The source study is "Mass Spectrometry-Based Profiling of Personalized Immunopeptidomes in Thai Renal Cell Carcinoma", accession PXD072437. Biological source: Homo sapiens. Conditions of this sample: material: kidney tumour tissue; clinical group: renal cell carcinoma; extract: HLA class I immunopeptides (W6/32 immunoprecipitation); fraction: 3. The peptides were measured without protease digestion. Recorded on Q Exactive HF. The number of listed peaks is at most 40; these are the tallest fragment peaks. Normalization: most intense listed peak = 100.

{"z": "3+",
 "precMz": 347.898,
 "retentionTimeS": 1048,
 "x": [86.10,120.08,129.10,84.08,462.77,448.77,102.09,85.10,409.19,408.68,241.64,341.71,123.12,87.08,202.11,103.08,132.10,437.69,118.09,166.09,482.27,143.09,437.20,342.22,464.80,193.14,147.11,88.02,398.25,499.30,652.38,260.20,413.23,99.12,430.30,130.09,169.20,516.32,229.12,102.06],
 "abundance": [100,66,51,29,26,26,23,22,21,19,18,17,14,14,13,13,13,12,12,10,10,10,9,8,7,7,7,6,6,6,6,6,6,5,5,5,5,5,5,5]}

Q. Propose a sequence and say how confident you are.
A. KKNQIGLKI [secure]

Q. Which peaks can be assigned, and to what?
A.
imm(K-NH3)	84.08
imm(L/I)	86.10
b2 2+	129.10
y1	132.10
b4-NH3 2+	241.64
y2	260.20
prec-NH3 3+	342.22
y4	430.30
b4-NH3	482.27
b4	499.30
b6-NH3	652.38

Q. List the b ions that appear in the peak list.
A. b2 and b4.

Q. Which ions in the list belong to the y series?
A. y1, y2 and y4.